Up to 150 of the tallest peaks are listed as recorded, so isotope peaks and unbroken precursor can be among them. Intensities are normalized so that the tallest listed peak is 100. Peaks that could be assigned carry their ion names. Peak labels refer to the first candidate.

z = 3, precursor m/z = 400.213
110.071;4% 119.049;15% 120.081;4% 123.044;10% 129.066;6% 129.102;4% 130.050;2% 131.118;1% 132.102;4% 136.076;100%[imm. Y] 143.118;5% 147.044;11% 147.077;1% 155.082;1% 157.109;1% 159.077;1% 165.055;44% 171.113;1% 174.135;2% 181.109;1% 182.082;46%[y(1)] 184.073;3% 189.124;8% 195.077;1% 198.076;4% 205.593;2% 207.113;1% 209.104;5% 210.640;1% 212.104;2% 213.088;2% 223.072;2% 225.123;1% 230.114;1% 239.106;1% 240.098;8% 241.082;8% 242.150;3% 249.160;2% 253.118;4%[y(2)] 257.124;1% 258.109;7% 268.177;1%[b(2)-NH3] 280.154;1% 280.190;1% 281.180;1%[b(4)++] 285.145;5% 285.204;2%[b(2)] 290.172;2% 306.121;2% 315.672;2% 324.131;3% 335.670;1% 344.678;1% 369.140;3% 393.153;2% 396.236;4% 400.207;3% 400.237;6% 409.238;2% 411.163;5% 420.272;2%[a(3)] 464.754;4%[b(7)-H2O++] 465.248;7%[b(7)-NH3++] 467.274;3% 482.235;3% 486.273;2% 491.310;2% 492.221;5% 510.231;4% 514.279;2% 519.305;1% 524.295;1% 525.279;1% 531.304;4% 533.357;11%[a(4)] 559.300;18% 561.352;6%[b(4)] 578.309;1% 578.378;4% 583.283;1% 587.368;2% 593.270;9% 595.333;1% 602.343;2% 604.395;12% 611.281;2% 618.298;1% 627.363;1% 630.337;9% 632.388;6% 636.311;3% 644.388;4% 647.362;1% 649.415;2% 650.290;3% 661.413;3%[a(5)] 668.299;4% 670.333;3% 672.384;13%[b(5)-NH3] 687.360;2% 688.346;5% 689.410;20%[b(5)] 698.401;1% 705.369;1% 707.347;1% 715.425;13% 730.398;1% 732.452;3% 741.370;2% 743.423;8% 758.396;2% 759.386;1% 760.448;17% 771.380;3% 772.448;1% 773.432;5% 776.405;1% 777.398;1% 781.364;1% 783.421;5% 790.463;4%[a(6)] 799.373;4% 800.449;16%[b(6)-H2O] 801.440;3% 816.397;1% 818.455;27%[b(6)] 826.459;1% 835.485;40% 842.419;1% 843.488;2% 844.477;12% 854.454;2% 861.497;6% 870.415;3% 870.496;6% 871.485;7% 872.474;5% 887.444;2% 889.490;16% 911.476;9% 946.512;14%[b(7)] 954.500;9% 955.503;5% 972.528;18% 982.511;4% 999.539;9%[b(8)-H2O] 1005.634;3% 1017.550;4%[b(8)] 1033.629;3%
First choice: RKYLQEQAY (near certain, 99%)
Modifications: none; Share of listed intensity explained: 34%; Backbone bonds with an ion: 6 of 8; Source protein: F-actin-uncapping protein LRRC16A (CARMIL1, Q5VZK9); Organism: Homo sapiens; Observed mass: 1197.617 Da; Stretches of unproven order: R1-K2, Y3-L4

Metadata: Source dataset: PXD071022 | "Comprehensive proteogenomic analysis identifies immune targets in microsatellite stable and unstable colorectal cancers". The sample material stems from Homo sapiens. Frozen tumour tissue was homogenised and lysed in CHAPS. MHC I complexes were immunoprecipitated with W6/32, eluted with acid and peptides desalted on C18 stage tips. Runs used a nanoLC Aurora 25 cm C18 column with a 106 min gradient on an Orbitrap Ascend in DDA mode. Recorded for this sample: material: primary tumor tissue (colon); clinical group: colorectal adenocarcinoma; extract: HLA class I peptides (W6/32 immunoprecipitation). Was there a digestion step? No, the peptides were measured without protease treatment. Acquisition was done on Orbitrap Ascend.